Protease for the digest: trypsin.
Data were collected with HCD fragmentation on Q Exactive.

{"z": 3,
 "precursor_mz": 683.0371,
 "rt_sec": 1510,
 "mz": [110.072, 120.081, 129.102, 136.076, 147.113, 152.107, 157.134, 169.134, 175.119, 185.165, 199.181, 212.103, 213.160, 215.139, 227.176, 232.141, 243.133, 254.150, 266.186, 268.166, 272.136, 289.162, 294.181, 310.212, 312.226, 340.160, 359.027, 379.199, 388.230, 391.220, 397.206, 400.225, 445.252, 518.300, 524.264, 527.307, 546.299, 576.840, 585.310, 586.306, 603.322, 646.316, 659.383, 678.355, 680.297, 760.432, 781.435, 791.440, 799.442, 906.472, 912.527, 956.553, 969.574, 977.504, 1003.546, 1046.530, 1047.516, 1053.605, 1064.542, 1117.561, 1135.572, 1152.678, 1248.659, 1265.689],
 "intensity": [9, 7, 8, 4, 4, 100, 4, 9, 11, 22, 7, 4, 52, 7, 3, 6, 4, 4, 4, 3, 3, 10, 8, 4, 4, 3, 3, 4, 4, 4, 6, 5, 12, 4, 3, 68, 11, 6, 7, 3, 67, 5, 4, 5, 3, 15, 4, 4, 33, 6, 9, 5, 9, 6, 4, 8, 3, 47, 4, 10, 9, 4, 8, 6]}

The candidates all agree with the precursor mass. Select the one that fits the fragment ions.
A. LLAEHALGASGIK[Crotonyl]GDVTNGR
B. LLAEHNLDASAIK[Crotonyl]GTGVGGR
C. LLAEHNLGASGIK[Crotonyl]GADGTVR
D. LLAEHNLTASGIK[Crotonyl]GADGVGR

Select B (LLAEHNLDASAIK[Crotonyl]GTGVGGR). The b and y ion matches total 5 for A, 18 for B, 4 for C and 6 for D.

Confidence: 99%
Ions assigned:
mz,ion
110.072,immonium H
175.119,y1
199.181,a2
227.176,b2
232.141,y2
272.136,y3-NH3
289.162,y3
388.230,y4
391.220,y8-H2O++
400.225,y8++
445.252,y5
524.264,b10-NH3++
546.299,y6
585.310,y7-H2O
603.322,y7
678.355,b6
781.435,y8-H2O
791.440,b7
799.442,y8
906.472,b8
912.527,y9
977.504,b9
1046.530,b10-H2O
1047.516,b10-NH3
1064.542,b10
1117.561,b11-H2O
1135.572,b11
1248.659,b12